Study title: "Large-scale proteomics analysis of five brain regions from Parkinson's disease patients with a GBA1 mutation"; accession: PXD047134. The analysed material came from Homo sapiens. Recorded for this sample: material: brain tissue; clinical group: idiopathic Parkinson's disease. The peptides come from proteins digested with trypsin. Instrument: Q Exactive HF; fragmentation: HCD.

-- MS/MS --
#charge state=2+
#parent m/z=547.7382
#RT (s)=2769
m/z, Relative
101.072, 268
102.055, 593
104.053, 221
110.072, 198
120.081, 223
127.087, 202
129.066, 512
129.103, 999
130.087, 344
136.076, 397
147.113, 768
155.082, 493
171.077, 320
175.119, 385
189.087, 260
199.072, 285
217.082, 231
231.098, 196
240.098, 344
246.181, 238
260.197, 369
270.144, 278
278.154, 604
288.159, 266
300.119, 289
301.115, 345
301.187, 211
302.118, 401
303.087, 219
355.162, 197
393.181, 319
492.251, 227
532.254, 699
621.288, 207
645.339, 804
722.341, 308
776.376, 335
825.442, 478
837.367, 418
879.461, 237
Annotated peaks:
Imm-Q	101.072
a1	102.055
Imm-M	104.053
y1-H2O	129.103
y1-NH3	130.087
y1	147.113
b2-H2O	240.098
y2	278.154
y3	393.181
y4	492.251
y5	621.288
y6	722.341
y7	837.367
Top candidate: (ac)-SQDTEVDMK (confidence 0.99)
Molecular formula: C43H71N11O20S; Calculated monoisotopic mass: 1093.4598 Da; Mass error: +1.9 ppm; Matched intensity: 38%; Cleavages seen: 7 of 8; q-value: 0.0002; Taxon: Homo sapiens; Precursor neutral mass: 1093.462 Da